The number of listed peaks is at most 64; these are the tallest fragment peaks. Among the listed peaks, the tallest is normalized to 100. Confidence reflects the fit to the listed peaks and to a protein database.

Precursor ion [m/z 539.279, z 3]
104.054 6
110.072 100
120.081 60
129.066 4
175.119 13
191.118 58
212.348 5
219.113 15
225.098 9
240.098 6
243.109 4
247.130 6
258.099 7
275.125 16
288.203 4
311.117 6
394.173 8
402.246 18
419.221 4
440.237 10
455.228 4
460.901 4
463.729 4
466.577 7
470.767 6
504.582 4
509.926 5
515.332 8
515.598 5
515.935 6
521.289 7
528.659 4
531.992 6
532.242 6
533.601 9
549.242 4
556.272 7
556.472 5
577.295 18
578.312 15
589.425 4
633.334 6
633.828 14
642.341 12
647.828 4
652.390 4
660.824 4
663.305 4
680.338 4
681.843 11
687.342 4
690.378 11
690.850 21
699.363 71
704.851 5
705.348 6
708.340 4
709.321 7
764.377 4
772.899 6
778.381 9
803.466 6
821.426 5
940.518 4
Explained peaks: 110.072 [Imm-H], 699.363 [y11(2+)], 120.081 [Imm-F], 191.118 [a2], 690.850 [y11-NH3(2+)], 577.295 [y4], 275.125 [int(HH)], 578.312 [y9(2+)], 219.113 [b2], 633.828 [y10-NH3(2+)], 175.119 [y1], 642.341 [y10(2+)], 690.378 [y5], 440.237 [y3], 533.601 [p-NH3(3+)], 521.289 [y8(2+)], 466.577 [y11(3+)], 803.466 [y6], 247.130 [int(HH-CO)], 772.899 [y12(2+)], 515.935 [y12(3+) M+1], 470.767 [y7(2+)], 633.334 [y10-H2O(2+)], 515.598 [y12(3+)], 243.109 [int(NQ)], 463.729 [b8(2+)], 940.518 [y7], 764.377 [y12-NH3(2+)]
Shortlist:
- AFNQNTHLIHHQR, 0.99
Modifications: none | Bond coverage: 11 of 12 | Source protein: Zinc finger protein 502 (ZNF502, Q8TBZ5) | Residues: 275-287 | Observed mass: 1614.815 Da | Residues the ladder does not order: H11-Q12

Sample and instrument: Source species: Homo sapiens. Sample details: strain: U2OS; material: cells; method: Q Exactive HF; fraction: F5. Enzyme used for proteolysis: trypsin. MS2 fragmentation method: HCD.